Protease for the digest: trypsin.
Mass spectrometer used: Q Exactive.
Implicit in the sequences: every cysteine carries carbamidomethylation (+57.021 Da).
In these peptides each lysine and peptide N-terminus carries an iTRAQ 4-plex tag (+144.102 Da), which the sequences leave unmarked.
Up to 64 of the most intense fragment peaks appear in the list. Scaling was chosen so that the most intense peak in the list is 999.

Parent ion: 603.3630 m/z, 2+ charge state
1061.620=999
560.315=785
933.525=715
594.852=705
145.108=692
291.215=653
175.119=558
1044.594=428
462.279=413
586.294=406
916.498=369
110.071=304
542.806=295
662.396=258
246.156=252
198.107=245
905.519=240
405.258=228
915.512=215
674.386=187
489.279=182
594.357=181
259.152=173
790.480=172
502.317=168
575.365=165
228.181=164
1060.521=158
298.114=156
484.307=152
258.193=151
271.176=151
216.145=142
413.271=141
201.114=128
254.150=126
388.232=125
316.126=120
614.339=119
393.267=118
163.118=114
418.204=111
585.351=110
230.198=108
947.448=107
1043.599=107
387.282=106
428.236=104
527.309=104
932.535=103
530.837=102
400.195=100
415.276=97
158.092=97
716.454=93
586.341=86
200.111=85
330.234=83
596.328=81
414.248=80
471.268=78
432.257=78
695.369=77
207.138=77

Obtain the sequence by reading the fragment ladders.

The uncharged mass of the precursor at m/z 603.3630 (2+) is 1204.711 Da.

y series, read from the C-terminus, beginning at water plus a proton (19.018):
y1 291.215: +272.197 = K(+144.10)
y2 405.258: +114.043 = N
y3 462.279: +57.021 = G
y4 575.365: +113.086 = L/I
y5 662.396: +87.031 = S
y(n) 905.519: +243.123 = a gap that could be R + S
Difference between MH+ and the last y ion: 300.20 = R with the terminal +144.10

Combined: R[gap 243.123]SLGNK. These steps give only the mass of each gap. Any L could be I.

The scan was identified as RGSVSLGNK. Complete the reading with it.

GSV weighs 243.122, for the gap of 243.123.
Total: 1204.713 Da calculated, 1204.711 Da from the precursor.

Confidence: confident, 99%
Ion assignments:
- 594.852: p-NH3^2+
- 145.108: intact tag
- 291.215: y1
- 462.279: y3
- 662.396: y5
- 905.519: y8
- 405.258: y2
- 915.512: b8
- 594.357: p-H2O^2+
- 575.365: y4
- 388.232: y2-NH3
- 614.339: b5-NH3
- 428.236: b3-NH3
- 527.309: b4-NH3
- 330.234: a2